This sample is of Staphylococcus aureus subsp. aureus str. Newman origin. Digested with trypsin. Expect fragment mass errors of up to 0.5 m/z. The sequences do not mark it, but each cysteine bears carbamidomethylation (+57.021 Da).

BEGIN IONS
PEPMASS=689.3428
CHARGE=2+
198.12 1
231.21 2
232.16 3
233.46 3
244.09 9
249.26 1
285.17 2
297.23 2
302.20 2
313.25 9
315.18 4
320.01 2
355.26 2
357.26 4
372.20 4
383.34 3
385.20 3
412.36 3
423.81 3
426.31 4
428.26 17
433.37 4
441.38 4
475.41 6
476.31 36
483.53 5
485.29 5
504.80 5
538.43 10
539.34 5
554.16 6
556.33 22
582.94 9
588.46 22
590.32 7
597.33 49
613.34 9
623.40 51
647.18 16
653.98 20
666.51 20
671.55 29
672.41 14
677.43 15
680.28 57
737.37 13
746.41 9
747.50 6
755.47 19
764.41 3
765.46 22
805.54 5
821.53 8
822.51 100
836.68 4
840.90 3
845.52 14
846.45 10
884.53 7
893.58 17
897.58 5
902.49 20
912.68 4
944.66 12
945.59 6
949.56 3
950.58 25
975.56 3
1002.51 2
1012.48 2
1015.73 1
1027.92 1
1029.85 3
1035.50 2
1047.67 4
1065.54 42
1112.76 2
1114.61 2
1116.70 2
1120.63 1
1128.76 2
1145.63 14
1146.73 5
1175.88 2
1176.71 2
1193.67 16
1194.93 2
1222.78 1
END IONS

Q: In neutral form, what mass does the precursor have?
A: 1376.671 Da, i.e. (m/z − 1.00728) × 2.

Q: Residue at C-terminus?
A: Arginine, i.e. R.

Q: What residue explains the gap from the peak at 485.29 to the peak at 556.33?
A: The two peaks differ by 71.04; this matches alanine (A), residue mass 71.04.

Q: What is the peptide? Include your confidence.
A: ALQDGAGAAFYQR[+10.0083] - very high

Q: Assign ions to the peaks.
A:
- 822.51: y(7)
- 680.28: prec-H2O++
- 623.40: y(4)
- 597.33: y(11)++
- 1065.54: y(10)
- 476.31: y(3)
- 950.58: y(9)
- 588.46: y(11)-H2O++
- 556.33: b(6)
- 765.46: y(6)
- 902.49: b(10)
- 653.98: y(12)++
- 755.47: b(9)
- 428.26: b(4)
- 893.58: y(8)
- 1193.67: y(11) or b(12)
- 677.43: y(5)-NH3
- 737.37: b(9)-H2O
- 538.43: b(6)-H2O
- 313.25: y(2) or b(3)
- 613.34: b(7)
- 884.53: b(10)-H2O
- 805.54: y(7)-NH3
- 485.29: b(5)
- 383.34: y(6)++

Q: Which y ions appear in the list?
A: y3, y4, y6, y7, y8, y9, y10, y11 and y12.

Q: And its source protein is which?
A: UDP-N-acetylmuramoyl-tripeptide--D-alanyl-D-alanine ligase (murF, A0A0H3KHX6), residues 59 to 71.

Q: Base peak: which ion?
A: m/z 822.51 corresponds to y(7), i.e. the last 7 residues (GAAFYQR), charge 1+.

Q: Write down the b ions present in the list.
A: b4, b5, b6, b7, b9 and b10.